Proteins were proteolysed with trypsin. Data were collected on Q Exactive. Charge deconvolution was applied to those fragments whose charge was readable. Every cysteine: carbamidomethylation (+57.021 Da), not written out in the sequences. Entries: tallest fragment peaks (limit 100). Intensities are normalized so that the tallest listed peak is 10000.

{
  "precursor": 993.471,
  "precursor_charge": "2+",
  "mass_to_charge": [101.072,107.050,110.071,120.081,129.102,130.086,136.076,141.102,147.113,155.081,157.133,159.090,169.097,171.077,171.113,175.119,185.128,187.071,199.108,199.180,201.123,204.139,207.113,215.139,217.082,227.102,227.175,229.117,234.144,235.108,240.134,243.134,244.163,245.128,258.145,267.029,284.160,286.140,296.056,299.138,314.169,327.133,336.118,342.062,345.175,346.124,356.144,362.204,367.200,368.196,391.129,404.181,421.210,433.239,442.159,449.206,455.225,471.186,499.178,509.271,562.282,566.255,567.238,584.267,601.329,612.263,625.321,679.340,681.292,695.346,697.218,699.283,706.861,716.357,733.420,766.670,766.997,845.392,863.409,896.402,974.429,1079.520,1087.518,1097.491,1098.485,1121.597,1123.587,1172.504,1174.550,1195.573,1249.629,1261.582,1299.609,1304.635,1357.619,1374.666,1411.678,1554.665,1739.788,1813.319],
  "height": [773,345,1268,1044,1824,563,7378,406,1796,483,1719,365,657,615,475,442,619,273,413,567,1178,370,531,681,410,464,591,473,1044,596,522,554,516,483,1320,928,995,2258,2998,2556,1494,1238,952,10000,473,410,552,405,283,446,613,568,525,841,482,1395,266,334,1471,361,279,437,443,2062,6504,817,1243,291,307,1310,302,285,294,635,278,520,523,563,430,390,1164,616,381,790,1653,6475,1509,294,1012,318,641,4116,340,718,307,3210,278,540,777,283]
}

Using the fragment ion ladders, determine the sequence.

With m/z 993.471 and charge 2+, the precursor has a neutral mass of 1984.927 Da.

y ladder as read from the C-terminus, with water plus a proton (19.018) as the base:
y1 147.113: +128.095 = K
y2 234.144: +87.031 = S
y3 362.204: +128.060 = Q
y4 433.239: +71.035 = A
y6 601.329: +168.090 = a mass that would fit A + P
y7 716.357: +115.028 = D
y8 845.392: +129.035 = E
y9 974.429: +129.037 = E
y10 1087.518: +113.089 = L/I
y11 1174.550: +87.032 = S
y12 1261.582: +87.032 = S
y13 1374.666: +113.084 = L/I
Step from the last y ion to MH+: 611.27 = a stretch that the mass alone does not identify

b ladder, read from the N-terminal end, beginning with a proton (1.007):
b2 327.133: +326.126 = maybe Y + Y
b3 442.159: +115.026 = D
b4 499.178: +57.019 = G
b5 612.263: +113.085 = L/I

Putting the steps together: [326.126 Da]DGLLSSLEED[168.090 Da]AQSK. This is not a full sequence. Each L may be isoleucine.

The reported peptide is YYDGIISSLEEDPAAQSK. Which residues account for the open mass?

326.126 = YY (calculated 326.127)
168.090 = PA (calculated 168.090)
Whole peptide: calculated 1984.927 Da, measured 1984.927.

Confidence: high, 99%
Annotated peaks: 136.08 = Imm-Y, 601.33 = y6, 1261.58 = y12, 1374.67 = y13, 299.14 = a2, 286.14 = internal DGI, 584.27 = a5, 129.10 = y1-H2O, 147.11 = y1, 499.18 = b4, 327.13 = b2, 974.43 = y9, 234.14 = y2, 1174.55 = y11, 336.12 = internal YDG, 433.24 = y4, 612.26 = b5, 101.07 = Imm-Q, 716.36 = y7, 845.39 = y8, 130.09 = y1-NH3, 240.13 = internal PAA, 442.16 = b3, 345.18 = y3-NH3, 362.20 = y3, 1087.52 = y10, 471.19 = a4, 455.23 = internal PAAQS